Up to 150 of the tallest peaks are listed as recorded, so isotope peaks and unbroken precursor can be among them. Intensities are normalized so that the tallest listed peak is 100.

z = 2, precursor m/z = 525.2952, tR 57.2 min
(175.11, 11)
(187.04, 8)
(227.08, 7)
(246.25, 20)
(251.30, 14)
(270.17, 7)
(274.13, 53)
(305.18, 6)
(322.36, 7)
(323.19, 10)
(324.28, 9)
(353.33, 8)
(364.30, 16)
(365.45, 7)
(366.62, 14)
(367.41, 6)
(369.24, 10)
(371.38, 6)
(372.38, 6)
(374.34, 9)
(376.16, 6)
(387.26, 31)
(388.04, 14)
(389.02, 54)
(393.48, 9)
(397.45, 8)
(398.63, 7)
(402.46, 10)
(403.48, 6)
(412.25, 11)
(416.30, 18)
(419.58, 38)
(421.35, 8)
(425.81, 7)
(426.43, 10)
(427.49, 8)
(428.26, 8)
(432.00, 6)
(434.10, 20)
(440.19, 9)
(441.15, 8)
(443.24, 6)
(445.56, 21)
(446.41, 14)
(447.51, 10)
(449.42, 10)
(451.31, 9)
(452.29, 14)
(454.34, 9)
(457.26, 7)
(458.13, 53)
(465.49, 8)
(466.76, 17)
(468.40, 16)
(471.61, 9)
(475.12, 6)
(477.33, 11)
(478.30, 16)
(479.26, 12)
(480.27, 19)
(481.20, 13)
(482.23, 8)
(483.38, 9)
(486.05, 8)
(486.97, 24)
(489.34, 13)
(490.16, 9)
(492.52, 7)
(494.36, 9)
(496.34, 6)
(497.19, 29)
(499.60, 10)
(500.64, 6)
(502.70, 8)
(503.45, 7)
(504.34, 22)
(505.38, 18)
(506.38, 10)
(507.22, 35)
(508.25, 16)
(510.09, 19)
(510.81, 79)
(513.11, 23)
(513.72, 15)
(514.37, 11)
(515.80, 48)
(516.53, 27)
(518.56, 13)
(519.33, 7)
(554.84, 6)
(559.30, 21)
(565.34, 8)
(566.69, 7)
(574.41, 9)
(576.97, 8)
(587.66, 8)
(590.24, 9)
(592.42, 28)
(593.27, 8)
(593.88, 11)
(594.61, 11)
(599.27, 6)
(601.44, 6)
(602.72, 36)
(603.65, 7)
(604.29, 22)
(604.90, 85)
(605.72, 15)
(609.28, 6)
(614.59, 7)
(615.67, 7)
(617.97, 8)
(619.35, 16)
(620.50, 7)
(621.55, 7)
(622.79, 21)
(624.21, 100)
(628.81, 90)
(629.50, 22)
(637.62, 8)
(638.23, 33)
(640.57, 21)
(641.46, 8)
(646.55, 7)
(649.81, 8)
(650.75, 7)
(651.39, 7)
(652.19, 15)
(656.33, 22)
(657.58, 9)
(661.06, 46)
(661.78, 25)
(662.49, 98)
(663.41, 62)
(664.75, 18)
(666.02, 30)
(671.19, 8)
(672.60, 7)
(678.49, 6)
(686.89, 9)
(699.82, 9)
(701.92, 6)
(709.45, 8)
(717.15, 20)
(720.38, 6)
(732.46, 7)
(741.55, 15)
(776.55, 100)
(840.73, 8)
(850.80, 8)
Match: SWLAFAVQK, probability 98%
Modified residues: none | Theoretical neutral mass: 1048.5706 Da | Backbone bonds with an ion: 4 of 8 | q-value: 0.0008 | From protein: 5-methyltetrahydropteroyltriglutamate--homocysteine methyltransferase (metE, A0A1E7YXM6) | Protein positions: 370-378 | Precursor neutral mass: 1048.576 Da
Explained peaks: y3 374.34 | y5 592.42 | y6 663.41 | y7 776.55 | y7++ 389.02 | b2 274.13 | b3 387.26 | b4 458.13 | b3-H2O 369.24 | p-H2O++ 515.80 | y5 M+1 593.27

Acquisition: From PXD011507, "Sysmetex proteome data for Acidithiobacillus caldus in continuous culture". The sample derives from Acidithiobacillus caldus. Conditions of this sample: strain: DSM 8584; genome: GCF_000175575.2; setting: axenic continuous culture, 38 °C; medium: Mackintosh basal salt medium with 5 mM potassium tetrathionate, pH 2.0. enzyme=trypsin. Recorded with CID fragmentation (instrument: LTQ Orbitrap Elite). Low-resolution MS/MS; allow 0.5 m/z on fragment masses.